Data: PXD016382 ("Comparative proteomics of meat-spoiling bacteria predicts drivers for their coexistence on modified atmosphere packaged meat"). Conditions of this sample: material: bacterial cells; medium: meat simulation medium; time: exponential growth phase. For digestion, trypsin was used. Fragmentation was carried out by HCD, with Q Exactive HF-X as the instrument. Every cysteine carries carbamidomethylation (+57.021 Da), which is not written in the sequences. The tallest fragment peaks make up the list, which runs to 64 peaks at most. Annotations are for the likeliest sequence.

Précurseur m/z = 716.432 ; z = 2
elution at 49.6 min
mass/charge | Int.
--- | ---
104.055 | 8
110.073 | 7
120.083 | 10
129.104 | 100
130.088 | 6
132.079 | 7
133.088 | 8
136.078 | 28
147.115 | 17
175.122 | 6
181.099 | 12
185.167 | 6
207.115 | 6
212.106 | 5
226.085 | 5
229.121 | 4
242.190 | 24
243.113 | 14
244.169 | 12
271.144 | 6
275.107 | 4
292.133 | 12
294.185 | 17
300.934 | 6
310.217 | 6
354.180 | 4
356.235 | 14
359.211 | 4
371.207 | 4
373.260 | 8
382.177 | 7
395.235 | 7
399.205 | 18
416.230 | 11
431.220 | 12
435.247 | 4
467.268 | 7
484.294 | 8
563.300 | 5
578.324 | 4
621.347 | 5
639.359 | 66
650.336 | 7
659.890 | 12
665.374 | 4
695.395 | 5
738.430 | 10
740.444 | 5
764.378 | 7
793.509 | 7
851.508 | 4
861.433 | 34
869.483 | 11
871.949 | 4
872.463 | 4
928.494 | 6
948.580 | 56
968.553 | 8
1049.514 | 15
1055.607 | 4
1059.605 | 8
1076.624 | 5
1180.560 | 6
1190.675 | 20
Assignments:
120.083 imm(F)
129.104 y1-18
130.088 y1-17
147.115 y1
242.190 b2
294.185 y2
310.217 PIV internal
356.235 b3
371.207 KNQ internal
395.235 y3
467.268 b4-17
484.294 b4
621.347 y5-18
639.359 y5
659.890 y11^2
738.430 y6
793.509 b7
851.508 y7
1059.605 y9-17
1076.624 y9
1190.675 y10
Proposed sequence: IKNQPIVPFTFK
Match probability: 99%
Runners-up: n/a
PTMs: none
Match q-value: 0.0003
Precursor neutral mass: 1430.849 Da
Order taken from the database: P8-F9